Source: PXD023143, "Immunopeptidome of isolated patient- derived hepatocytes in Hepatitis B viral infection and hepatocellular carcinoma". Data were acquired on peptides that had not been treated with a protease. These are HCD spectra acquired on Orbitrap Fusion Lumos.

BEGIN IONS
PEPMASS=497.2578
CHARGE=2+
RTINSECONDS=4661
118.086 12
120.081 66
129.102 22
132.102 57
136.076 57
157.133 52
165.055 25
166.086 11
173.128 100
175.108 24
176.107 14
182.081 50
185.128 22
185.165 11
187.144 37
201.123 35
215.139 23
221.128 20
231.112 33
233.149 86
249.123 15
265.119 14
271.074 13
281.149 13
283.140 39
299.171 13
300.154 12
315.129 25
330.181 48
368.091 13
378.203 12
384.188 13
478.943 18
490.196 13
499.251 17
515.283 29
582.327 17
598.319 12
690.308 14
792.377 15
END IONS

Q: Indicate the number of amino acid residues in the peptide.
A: The peptide has 9 residues.

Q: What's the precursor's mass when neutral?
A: A neutral mass of 992.501 Da follows from (m/z − 1.00728) × 2.

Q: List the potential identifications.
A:
* FTVMPGQTL (prob. 0.98)

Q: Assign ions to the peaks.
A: 120.081 is F immonium | 132.102 is y1 | 215.139 is y2-H2O | 221.128 is a2 | 231.112 is b2-H2O | 233.149 is y2 | 249.123 is b2 | 283.140 is PGQ internal | 330.181 is b3-H2O | 384.188 is PGQT internal | 515.283 is y5

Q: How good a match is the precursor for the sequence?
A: Against the calculated m/z of 497.2573, the error is +0.9 ppm.

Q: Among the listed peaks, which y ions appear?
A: y1, y2 and y5.

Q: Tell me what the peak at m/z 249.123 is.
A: At m/z 249.123: b2, corresponding to the first 2 residues (FT), charge 1+.